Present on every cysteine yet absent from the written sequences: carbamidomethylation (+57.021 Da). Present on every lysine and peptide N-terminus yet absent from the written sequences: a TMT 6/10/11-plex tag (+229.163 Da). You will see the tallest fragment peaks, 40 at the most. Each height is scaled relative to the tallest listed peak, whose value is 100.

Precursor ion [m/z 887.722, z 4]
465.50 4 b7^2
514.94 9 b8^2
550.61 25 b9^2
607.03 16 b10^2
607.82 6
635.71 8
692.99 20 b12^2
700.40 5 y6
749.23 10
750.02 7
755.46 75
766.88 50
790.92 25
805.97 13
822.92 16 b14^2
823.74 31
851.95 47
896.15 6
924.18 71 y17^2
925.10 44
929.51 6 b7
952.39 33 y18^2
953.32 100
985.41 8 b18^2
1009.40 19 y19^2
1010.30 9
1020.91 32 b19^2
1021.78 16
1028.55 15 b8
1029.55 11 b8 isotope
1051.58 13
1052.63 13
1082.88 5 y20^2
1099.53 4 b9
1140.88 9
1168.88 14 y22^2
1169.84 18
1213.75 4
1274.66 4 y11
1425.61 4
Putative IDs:
#1 MTGTPVLVALGDFLGGPLAPHPYQGEPPSMLR (confidence 0.90)
Explained intensity: 38%
Backbone bonds with an ion: 12 of 31
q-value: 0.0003
Source protein: Kelch-like protein 42 (KLHL42, Q9P2K6)
Location: 190-221
Organism: Homo sapiens
Neutral mass: 3546.859 Da
Residues whose order the peaks leave open: M1-L7, G11-D12, G16-L18, P20-H21, P22-E26, P27-R32

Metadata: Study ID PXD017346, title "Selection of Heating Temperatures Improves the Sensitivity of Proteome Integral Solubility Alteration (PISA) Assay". The sample was obtained from Homo sapiens. Experimental condition: material: cell line lysate. Digestion of the proteins employed trypsin. Note that the data were acquired on Orbitrap Fusion with CID fragmentation. Fragment masses are of low resolution, good to about 0.5 m/z.